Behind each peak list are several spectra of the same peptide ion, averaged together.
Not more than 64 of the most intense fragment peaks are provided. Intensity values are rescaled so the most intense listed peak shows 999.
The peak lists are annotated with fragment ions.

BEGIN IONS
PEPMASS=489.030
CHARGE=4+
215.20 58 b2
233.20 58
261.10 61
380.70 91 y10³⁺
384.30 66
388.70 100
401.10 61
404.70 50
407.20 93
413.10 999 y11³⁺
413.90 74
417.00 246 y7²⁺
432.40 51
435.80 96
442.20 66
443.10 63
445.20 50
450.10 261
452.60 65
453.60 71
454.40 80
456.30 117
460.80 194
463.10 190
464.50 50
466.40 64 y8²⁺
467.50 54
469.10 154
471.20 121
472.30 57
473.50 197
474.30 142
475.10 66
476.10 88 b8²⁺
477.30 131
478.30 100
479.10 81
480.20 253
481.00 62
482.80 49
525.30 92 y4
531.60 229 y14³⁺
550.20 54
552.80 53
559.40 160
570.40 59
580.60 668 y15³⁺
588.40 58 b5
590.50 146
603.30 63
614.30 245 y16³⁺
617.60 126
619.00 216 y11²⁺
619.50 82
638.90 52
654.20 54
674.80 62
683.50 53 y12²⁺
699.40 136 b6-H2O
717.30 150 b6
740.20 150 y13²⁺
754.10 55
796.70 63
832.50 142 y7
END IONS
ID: LTM[+15.9949]LLEPHAVPPIHQIK
ID confidence: firm, 99%
Other contenders: nothing close
Modifications: oxidation on M3 | Calculated mass: 1952.0917 Da | Protein match: Protein transport protein sec31 (sec31, O13637) | Protein's organism: Schizosaccharomyces pombe

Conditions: The sample comes from Schizosaccharomyces pombe. Fragmentation type: CID. Fragment m/z values are accurate only to about 0.5.